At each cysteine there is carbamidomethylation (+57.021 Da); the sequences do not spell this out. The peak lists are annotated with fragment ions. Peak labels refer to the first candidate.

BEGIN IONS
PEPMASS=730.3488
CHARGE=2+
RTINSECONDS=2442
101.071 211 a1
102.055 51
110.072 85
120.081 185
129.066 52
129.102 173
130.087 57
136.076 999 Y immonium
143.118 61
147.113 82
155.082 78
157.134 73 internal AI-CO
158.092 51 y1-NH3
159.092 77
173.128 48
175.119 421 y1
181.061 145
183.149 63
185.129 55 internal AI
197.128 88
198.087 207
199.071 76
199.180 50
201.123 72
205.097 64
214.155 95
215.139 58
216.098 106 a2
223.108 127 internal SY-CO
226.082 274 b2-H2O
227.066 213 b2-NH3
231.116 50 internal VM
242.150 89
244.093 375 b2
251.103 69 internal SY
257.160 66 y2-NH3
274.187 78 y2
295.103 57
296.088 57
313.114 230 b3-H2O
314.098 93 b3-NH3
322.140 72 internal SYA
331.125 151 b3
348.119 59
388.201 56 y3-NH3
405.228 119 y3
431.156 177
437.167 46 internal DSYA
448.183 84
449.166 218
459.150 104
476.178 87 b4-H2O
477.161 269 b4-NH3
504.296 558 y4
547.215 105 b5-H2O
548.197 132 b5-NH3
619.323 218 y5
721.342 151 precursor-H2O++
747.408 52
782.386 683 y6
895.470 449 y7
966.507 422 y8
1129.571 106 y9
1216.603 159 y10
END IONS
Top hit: QDSYAIYDVMVR
Reliability: high
PTMs: none
Formula: C64H98N16O21S
Calculated mass: 1458.6813 Da
Precursor error: +1.2 ppm
Matched intensity: 72%
Bond coverage: 10 of 11
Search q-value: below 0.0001
From protein: TonB-dependent iron-siderophore receptor (VSAL_I0137, B6EP95)
Residues: 663-674
Order not fixed by the main ion series: Q1-D2

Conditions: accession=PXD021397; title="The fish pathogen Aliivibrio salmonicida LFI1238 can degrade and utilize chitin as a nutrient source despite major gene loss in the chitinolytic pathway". Biological source: Aliivibrio salmonicida LFI1238. The sample: strain: LFI1238; medium: minimal medium with 1% beta-chitin as sole carbon source; time: mid-exponential phase. Proteins were proteolysed with trypsin. Which instrument and fragmentation? Q Exactive and HCD.